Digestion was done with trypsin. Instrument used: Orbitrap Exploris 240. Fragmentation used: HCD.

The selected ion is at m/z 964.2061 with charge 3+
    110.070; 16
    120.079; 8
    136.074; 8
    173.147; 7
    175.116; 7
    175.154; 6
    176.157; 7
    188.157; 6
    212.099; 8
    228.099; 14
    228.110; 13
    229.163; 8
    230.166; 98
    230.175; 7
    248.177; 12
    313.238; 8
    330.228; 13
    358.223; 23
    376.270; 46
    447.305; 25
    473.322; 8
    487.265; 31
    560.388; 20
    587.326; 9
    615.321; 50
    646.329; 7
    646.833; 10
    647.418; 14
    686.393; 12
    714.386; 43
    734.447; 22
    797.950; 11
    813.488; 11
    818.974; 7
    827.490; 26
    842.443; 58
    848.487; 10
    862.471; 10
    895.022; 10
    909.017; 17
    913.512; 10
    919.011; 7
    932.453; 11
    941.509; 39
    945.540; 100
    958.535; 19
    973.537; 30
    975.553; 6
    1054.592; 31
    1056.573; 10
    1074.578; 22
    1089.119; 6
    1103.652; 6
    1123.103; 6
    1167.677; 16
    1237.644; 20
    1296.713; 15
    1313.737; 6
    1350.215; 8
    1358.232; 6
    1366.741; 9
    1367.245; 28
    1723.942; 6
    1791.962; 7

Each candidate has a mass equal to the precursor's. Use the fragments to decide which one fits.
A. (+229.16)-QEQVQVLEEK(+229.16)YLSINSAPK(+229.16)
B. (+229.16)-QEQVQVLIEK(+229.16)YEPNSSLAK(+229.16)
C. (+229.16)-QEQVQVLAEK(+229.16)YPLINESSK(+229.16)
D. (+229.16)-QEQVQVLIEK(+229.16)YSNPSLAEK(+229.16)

Pick B, (+229.16)-QEQVQVLIEK(+229.16)YEPNSSLAK(+229.16). Matched b and y ions: 14 for A, 27 for B, 12 for C and 20 for D.

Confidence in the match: secure
Annotated peaks: [(945.540, "y7"), (230.166, "cleaved tag"), (842.443, "b5"), (615.321, "b3"), (376.270, "y1"), (714.386, "b4"), (941.509, "b6"), (1054.592, "b7"), (487.265, "b2"), (973.537, "b12²⁺"), (827.490, "b10²⁺"), (447.305, "y2"), (358.223, "b1"), (1074.578, "y8"), (734.447, "y5"), (560.388, "y3"), (1237.644, "y9"), (958.535, "parent-NH3³⁺"), (909.017, "b11²⁺"), (1167.677, "b8"), (1296.713, "b9"), (647.418, "y4"), (330.228, "a1"), (686.393, "a4"), (797.950, "y10²⁺"), (913.512, "a6"), (1056.573, "y8-H2O"), (848.487, "y6"), (862.471, "y11²⁺"), (587.326, "a3"), (212.099, "internal PN"), (136.074, "imm Y"), (818.974, "b10-NH3²⁺"), (919.011, "y12²⁺"), (1723.942, "y11"), (975.553, "y13²⁺"), (1089.119, "y15²⁺")]